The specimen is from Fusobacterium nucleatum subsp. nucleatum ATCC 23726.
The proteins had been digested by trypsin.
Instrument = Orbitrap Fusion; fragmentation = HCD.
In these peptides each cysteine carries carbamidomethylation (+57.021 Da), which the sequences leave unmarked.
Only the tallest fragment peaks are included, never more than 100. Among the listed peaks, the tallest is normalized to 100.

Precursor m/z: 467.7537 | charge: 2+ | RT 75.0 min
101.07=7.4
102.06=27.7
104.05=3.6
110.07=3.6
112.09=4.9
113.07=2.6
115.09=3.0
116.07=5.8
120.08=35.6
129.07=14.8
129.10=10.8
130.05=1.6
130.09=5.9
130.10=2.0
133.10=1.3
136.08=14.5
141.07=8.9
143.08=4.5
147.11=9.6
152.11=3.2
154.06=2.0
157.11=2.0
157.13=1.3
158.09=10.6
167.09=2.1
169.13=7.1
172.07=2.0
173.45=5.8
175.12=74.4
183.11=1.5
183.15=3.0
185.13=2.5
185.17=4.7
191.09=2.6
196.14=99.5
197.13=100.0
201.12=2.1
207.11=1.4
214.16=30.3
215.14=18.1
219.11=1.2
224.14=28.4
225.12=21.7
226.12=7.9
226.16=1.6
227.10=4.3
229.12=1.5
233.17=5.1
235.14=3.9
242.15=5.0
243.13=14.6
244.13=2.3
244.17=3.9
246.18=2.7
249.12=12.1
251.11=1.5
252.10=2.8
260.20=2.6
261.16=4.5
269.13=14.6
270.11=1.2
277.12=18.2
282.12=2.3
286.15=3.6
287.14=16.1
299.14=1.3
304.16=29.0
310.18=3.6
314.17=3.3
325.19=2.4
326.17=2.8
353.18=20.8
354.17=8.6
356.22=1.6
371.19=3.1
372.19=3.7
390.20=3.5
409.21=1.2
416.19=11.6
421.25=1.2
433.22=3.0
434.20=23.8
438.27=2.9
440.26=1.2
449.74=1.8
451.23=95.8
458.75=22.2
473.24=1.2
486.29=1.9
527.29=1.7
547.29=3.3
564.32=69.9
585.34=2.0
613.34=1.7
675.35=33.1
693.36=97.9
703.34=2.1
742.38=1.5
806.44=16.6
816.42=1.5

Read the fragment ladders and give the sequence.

The uncharged mass of the precursor at m/z 467.7537 (2+) is 933.493 Da.

The y ladder begins at 19.018 (water plus a proton) and is read from the C-terminus:
y1 175.12: +156.10 = R
y2 304.16: +129.04 = E
y3 451.23: +147.07 = F
y4 564.32: +113.09 = L/I
y5 693.36: +129.04 = E
y6 806.44: +113.08 = L/I
The whole peptide (MH+) lies 128.06 above the last y ion, matching Q

Beginning at a proton (1.007), read the b ions from the N-terminus:
b2 242.15: +241.14 = a gap that may be L/I + Q (this step gives no order)
b3 371.19: +129.04 = E

QLEIFER is the matched peptide, and its calculated mass is 933.492 Da. The ladders do not distinguish L from I.

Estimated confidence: very strong, 99%
Peaks accounted for: 101.07 (a1), 102.06 (imm. E), 112.09 (imm. R-NH3), 120.08 (imm. F), 157.11 (y1-H2O), 158.09 (y1-NH3), 175.12 (y1), 214.16 (a2), 215.14 (int. LE-CO), 224.14 (b2-H2O), 225.12 (b2-NH3), 233.17 (int. IF-CO), 242.15 (b2), 243.13 (int. LE), 249.12 (int. FE-CO), 261.16 (int. IF), 277.12 (int. FE), 286.15 (y2-H2O), 287.14 (y2-NH3), 304.16 (y2), 353.18 (b3-H2O), 354.17 (b3-NH3), 356.22 (int. LEI), 371.19 (b3), 372.19 (int. EIF-H2O), 390.20 (int. EIF), 433.22 (y3-H2O), 434.20 (y3-NH3), 451.23 (y3), 458.75 (p-H2O^2), 547.29 (y4-NH3), 564.32 (y4), 613.34 (b5-H2O), 675.35 (y5-H2O), 693.36 (y5), 742.38 (b6-H2O), 806.44 (y6)